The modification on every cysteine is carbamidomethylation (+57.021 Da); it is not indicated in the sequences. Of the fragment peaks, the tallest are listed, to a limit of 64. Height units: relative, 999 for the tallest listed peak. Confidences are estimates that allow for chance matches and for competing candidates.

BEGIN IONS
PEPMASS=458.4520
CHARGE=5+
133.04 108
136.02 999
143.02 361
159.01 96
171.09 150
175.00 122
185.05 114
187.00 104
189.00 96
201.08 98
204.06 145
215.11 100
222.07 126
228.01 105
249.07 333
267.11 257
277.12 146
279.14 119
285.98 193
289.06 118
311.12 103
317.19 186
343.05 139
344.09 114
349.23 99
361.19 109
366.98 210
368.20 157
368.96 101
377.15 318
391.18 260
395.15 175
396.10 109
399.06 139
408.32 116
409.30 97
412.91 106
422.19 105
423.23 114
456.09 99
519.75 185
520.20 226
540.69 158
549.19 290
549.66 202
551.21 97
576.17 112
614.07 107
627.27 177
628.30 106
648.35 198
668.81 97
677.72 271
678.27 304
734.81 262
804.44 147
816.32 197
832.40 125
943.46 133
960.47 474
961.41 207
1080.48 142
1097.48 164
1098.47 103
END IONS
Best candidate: GLGDLAMYLTGVHGVRPPHLGK 99%
Mods: none | Chemical formula: C103H166N30O27S | Monoisotopic mass: 2287.2259 Da | Error: -1.0 ppm | Share of listed intensity explained: 38% | Cleavages seen: 13 of 21 | Source protein: NAD(P)H-quinone oxidoreductase subunit N (ndhN, Q110A6) | Residues: 52-73 | Taxon: Trichodesmium erythraeum | Order taken from the database: G1-L2, A6-L9, G11-V12, G14-V15, P18-H19, G21-K22
Peaks accounted for:
immonium Y 136.02
y9 960.47
a2 143.02
y13(2+) 678.27
y9 isotope 961.41
y6 648.35
y3 317.19
y12(2+) 627.27
y10 1097.48
b2 171.09
y7 804.44
y2 204.06
b4 343.05
y9-17 943.46
b3 228.01
y2-17 187.00
y10 isotope 1098.47
b5 456.09
y5 551.21

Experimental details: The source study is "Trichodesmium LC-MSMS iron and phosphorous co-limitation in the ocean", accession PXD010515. The biological material was derived from Trichodesmium erythraeum IMS101. The sample: strain: IMS101. Enzyme used for proteolysis: trypsin. The experiment used Orbitrap Fusion as its mass spectrometer. Low-resolution MS/MS; allow 0.5 m/z on fragment masses.